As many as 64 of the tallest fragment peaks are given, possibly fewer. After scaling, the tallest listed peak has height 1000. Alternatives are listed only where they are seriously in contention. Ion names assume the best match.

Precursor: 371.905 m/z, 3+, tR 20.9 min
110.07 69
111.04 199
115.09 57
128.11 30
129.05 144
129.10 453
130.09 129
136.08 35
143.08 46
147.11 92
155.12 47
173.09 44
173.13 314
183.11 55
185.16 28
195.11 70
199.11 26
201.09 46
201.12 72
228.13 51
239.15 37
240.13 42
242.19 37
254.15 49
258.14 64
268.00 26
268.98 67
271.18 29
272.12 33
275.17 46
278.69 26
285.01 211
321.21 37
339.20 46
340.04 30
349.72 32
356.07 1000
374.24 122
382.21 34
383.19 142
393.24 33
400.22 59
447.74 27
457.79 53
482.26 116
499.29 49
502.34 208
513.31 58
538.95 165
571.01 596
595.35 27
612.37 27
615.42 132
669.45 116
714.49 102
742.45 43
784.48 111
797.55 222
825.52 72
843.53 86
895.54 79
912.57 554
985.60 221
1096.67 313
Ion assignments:
129.10 → y1-H2O
985.60 → y9
502.34 → y4
383.19 → b4-NH3
615.42 → y5
130.09 → y1-NH3
374.24 → y3
482.26 → b5-NH3
714.49 → y6
147.11 → y1
843.53 → y7
825.52 → y7-H2O
258.14 → y2-NH3
400.22 → b4
183.11 → b2-NH3
457.79 → y8^2+
254.15 → b3-NH3
499.29 → b5
275.17 → y2
382.21 → b4-H2O
272.12 → internal AAE
271.18 → b3
595.35 → b6-NH3
612.37 → b6
Best match: KAAEVLKVQK
Assignment confidence: very high, 99%
Alternatives: none found
Formula: C50H92N14O14; Calculated monoisotopic mass: 1112.6917 Da; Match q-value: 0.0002; Organism: Homo sapiens; Residues the ladder does not order: none

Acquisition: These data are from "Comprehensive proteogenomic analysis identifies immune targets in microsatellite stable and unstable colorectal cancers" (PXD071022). The material is from Homo sapiens. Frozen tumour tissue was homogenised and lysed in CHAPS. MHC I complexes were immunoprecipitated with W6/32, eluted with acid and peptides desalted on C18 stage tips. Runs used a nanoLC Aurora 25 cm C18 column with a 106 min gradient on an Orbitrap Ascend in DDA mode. The peptides were not produced by a protease digestion step. Acquisition was done on Orbitrap Ascend.